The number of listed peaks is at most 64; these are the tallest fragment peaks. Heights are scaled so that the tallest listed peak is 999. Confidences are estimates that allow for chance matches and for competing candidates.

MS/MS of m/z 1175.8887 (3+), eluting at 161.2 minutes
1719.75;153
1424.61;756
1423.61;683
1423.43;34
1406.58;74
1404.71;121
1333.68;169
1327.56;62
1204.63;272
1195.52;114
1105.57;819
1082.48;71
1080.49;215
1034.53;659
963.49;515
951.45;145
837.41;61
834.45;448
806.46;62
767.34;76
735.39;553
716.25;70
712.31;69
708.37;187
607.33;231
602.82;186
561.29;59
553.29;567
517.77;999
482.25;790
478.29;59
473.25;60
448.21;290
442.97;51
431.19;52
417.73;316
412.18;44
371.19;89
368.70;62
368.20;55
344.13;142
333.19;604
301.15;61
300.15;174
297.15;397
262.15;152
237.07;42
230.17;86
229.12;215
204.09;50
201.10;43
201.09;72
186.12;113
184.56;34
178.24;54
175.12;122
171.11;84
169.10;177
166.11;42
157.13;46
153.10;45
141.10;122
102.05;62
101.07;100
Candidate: [TMT6plex]-FTEQVEAAVEALSSDPAQPMDENEFIDASR
Confidence: firm
Alternative assignments: none
Elemental formula: C148[13C]4H234N37[15N]O56S; Precursor error: -0.4 ppm; Bond coverage: 22 of 29; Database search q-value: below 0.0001; Organism: Felis catus; Neutral mass: 3524.644 Da
Peaks accounted for: 101.07 [immonium Q], 102.05 [immonium E], 141.10 [internal-PA-CO], 169.10 [internal-PA], 171.11 [internal-AV], 175.12 [y1], 201.09 [internal-EA], 229.12 [internal-VE], 230.17 [tag ion], 262.15 [y2], 297.15 [internal-PAQ], 300.15 [internal-VEA], 333.19 [y3], 344.13 [internal-PMD], 371.19 [internal-VEAA], 412.18 [internal-DPAQ], 431.19 [y4-NH3], 448.21 [y4], 478.29 [b2], 561.29 [y5], 607.33 [b3], 708.37 [y6], 712.31 [y12^2], 716.25 [internal-PMDENE], 735.39 [b4], 767.34 [y13-H2O^2], 806.46 [a5], 834.45 [b5], 837.41 [y7], 951.45 [y8], 963.49 [b6], 1034.53 [b7], 1080.49 [y9], 1105.57 [b8], 1195.52 [y10], 1204.63 [b9], 1333.68 [b10], 1404.71 [b11], 1406.58 [y12-NH3], 1423.61 [y12], 1424.61 [y12 M+1], 1719.75 [y15]

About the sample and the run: Organism: Felis catus. Experimental condition: material: kidney cortex. Digestion enzyme: trypsin. Measured on Orbitrap Fusion Lumos.